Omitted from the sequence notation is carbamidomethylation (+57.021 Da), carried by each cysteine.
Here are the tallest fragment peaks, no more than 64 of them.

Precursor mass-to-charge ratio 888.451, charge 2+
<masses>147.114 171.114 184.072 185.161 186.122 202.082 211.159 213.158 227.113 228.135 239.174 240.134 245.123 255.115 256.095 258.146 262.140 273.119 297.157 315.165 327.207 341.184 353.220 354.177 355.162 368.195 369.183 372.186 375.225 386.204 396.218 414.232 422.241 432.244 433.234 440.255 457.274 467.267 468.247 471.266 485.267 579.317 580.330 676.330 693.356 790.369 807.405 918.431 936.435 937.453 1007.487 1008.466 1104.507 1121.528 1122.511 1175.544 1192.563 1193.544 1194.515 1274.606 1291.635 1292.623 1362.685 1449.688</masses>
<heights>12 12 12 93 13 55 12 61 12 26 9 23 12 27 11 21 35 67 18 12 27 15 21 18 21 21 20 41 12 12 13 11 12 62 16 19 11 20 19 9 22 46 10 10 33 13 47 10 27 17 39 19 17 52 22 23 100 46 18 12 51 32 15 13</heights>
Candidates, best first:
- VLNSAVANAENNFGLDK (very strong, 99%)
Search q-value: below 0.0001
Taxon: Streptococcus pneumoniae
Order taken from the database: V1-L2
Peak identities: 1192.563 y11, 273.119 int(NSA), 432.244 y4, 213.158 b2, 202.082 int(NS), 1121.528 y10, 1291.635 y12, 807.405 y7, 579.317 y5, 1007.487 y9, 262.140 y2, 693.356 y6, 936.435 y8, 327.207 b3, 228.135 int(LN), 1175.544 y11-17, 240.134 int(SAV-18), 485.267 b5, 258.146 int(SAV), 467.267 b5-18, 468.247 b5-17, 297.157 int(LNS-18), 1104.507 y10-17, 1362.685 y13, 396.218 b4-18, 790.369 y7-17, 1449.688 y14, 386.204 int(LNSA), 1274.606 y12-17, 171.114 int(AV), 147.114 y1, 315.165 int(LNS), 184.072 int(NS-18), 375.225 y3, 414.232 b4, 918.431 y8-18, 676.330 y6-17

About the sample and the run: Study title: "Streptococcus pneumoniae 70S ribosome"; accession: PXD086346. The sample under study is from Streptococcus pneumoniae TIGR4. Protein digestion was performed with trypsin. The data come from Q Exactive HF.